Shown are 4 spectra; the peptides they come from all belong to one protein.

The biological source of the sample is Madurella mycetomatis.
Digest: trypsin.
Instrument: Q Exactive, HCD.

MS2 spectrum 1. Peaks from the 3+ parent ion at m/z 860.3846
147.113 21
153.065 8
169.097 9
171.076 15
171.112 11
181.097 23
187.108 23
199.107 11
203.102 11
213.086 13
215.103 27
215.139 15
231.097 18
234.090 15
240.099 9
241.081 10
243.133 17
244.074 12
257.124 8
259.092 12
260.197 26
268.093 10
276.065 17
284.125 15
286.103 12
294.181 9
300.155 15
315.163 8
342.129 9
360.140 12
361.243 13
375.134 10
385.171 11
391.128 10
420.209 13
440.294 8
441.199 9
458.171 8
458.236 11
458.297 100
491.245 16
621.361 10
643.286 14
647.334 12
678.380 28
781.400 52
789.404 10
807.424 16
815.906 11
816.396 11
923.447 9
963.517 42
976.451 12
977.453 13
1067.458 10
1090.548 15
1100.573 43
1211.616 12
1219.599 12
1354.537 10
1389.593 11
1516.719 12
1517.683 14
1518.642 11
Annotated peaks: 147.113 is y1; 260.197 is y2; 361.243 is y3; 458.297 is y4; 621.361 is y5; 678.380 is y6; 807.424 is y7; 963.517 is y9; 1100.573 is y10; 1516.719 is y13; 923.447 is y16^2+; 215.103 is b2; 375.134 is b3; 1211.616 is y11-NH3; 458.171 is b4-H2O; 187.108 is a2; 171.112 is internal PT-CO; 181.097 is internal PT-H2O; 199.107 is internal PT; 203.102 is internal TE-CO; 213.086 is internal TE-H2O; 215.139 is internal TL; 231.097 is internal TE; 241.081 is internal EE-H2O; 257.124 is internal QQ; 259.092 is internal EE; 276.065 is internal DC[+57.0215]; 342.129 is internal TEE-H2O; 360.140 is internal TEE; 391.128 is internal C[+57.0215]TE
Proposed peptide: VDC[+57.0215]TEETDLC[+57.0215]QQHGVEGYPTLK - confident

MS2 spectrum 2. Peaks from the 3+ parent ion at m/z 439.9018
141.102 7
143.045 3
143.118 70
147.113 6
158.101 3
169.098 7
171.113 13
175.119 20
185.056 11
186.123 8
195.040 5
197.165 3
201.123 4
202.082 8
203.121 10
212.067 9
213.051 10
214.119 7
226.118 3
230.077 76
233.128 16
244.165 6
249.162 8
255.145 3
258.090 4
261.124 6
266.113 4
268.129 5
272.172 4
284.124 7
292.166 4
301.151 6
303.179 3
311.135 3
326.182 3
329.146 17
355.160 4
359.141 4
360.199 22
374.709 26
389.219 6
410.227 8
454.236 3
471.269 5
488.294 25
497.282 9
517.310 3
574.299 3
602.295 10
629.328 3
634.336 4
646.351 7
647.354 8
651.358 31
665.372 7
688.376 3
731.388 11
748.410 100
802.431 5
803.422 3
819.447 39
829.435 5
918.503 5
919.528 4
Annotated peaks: 175.119 is y1; 303.179 is y2; 360.199 is y3; 488.294 is y4; 651.358 is y5; 326.182 is y5^2+; 748.410 is y6; 374.709 is y6^2+; 819.447 is y7; 410.227 is y7^2+; 574.299 is y10^2+; 171.113 is b2; 471.269 is y4-NH3; 634.336 is y5-NH3; 731.388 is y6-NH3; 268.129 is b3-H2O; 143.118 is a2; 141.102 is internal AP-CO; 169.098 is internal AP; 186.123 is internal KG; 202.082 is internal DN-CO; 214.119 is internal NV; 230.077 is internal DN; 233.128 is internal PY-CO; 261.124 is internal PY; 292.166 is internal YK; 329.146 is internal DNV; 389.219 is internal PYK
Proposed peptide: GLDNVAPYKGQR - confident

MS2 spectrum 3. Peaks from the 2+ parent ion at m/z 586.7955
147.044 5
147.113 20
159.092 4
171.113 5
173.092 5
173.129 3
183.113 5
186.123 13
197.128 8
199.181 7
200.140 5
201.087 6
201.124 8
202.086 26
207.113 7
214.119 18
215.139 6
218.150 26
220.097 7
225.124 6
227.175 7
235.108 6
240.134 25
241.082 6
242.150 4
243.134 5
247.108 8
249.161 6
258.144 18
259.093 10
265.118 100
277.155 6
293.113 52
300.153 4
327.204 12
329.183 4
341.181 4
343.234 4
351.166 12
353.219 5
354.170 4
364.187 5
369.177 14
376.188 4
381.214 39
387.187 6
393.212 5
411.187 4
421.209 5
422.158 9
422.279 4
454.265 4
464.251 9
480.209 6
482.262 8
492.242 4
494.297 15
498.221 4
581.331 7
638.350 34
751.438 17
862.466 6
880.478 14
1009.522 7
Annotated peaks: 147.113 is y1; 218.150 is y2; 381.214 is y3; 494.297 is y4; 581.331 is y5; 638.350 is y6; 751.438 is y7; 880.478 is y8; 1009.522 is y9; 293.113 is b2; 422.158 is b3; 200.140 is y2-H2O; 201.124 is y2-NH3; 364.187 is y3-NH3; 862.466 is y8-H2O; 265.118 is a2; 171.113 is internal LG; 207.113 is internal YA-CO; 215.139 is internal EL-CO; 225.124 is internal EL-H2O; 235.108 is internal YA; 240.134 is internal LGS-H2O; 241.082 is internal EE-H2O; 243.134 is internal EL; 249.161 is internal LY-CO; 258.144 is internal LGS; 259.093 is internal EE; 277.155 is internal LY; 300.153 is internal ELG; 387.187 is internal ELGS; 421.209 is internal GSLY
Proposed peptide: YEELGSLYAK - confident

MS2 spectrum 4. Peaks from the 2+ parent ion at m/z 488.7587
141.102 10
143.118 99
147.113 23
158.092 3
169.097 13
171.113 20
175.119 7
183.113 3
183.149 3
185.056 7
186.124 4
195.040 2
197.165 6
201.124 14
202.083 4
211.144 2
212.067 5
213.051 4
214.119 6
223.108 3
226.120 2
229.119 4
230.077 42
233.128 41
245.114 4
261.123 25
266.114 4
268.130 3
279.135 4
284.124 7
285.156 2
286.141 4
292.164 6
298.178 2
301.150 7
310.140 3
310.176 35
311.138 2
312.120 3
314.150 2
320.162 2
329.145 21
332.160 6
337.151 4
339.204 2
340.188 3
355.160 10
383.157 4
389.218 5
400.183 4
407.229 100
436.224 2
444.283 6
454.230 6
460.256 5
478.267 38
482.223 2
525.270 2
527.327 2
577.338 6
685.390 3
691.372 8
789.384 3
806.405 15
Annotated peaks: 147.113 is y1; 310.176 is y2; 407.229 is y3; 478.267 is y4; 577.338 is y5; 691.372 is y6; 806.405 is y7; 171.113 is b2; 286.141 is b3; 400.183 is b4; 292.164 is y2-H2O; 389.218 is y3-H2O; 460.256 is y4-H2O; 789.384 is y7-NH3; 268.130 is b3-H2O; 383.157 is b4-NH3; 482.223 is b5-NH3; 143.118 is a2; 141.102 is internal AP-CO; 169.097 is internal AP; 186.124 is internal NV-CO; 201.124 is internal LD-CO; 202.083 is internal DN-CO; 214.119 is internal NV; 229.119 is internal LD; 230.077 is internal DN; 233.128 is internal PY-CO; 261.123 is internal PY; 285.156 is internal NVA; 329.145 is internal DNV; 332.160 is internal APY
Proposed peptide: GLDNVAPYK - confident

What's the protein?
Protein disulfide-isomerase (MMYC01_208773, A0A175VSH5).

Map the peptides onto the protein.
VDCTEETDLCQQHGVEGYPTLK (77-98), GLDNVAPYK (102-110), GLDNVAPYKGQR (102-113), YEELGSLYAK (395-404).

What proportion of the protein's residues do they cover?
Residue count: 44 covered of 504 total (9%).